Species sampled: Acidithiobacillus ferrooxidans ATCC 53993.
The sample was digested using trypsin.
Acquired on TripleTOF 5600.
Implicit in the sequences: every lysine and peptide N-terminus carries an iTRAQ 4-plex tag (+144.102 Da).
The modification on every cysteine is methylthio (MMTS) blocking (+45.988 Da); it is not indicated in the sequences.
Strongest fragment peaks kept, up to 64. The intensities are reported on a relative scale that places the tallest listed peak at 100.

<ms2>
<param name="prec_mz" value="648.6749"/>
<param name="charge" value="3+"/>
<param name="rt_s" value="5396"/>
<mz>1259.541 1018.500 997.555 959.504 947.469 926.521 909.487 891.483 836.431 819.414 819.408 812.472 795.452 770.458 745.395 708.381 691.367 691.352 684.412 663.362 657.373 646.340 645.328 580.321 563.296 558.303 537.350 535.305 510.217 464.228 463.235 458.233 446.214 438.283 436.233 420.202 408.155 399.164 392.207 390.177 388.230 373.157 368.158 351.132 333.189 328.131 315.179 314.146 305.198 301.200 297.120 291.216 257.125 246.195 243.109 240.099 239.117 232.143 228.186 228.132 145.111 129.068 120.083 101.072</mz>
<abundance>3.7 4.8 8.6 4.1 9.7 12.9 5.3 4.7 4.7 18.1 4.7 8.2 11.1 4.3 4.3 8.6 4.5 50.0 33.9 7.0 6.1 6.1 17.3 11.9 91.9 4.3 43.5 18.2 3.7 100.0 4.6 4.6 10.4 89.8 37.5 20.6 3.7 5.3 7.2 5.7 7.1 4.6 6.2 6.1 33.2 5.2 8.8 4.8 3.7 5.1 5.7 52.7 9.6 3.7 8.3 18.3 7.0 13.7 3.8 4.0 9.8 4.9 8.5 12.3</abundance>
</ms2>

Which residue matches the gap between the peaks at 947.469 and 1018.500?
The spacing comes out at 71.031. That corresponds to alanine (A), residue mass 71.037.

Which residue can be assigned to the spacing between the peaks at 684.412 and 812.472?
The gap comes to 128.060. The residue that fits is glutamine (Q), residue mass 128.059.

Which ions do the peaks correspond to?
- imm Q, 101.072
- imm F, 120.083
- int. VQ, 228.132
- b1, 232.143
- int. NQ, 243.109
- int. QQ, 257.125
- y1, 291.216
- a2, 305.198
- int. QAN, 314.146
- b2-H2O, 315.179
- b2, 333.189
- int. NQF, 390.177
- a3, 436.233
- y2, 438.283
- b3-H2O, 446.214
- b3, 464.228
- a4, 535.305
- y3, 537.350
- b4, 563.296
- a5, 663.362
- y4, 684.412
- b5, 691.352
- y10^2, 691.367
- y5-NH3, 795.452
- y5, 812.472
- b6, 819.414
- y6-NH3, 909.487
- y6, 926.521
- b7, 947.469
- y7, 997.555
- b8, 1018.500

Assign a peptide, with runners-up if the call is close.
STMVQQQANQFVFK
Chance of being right: 0.99
Competing matches: n/a

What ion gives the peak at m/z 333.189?
m/z 333.189 = b2; the first 2 residues (ST), charge 1+.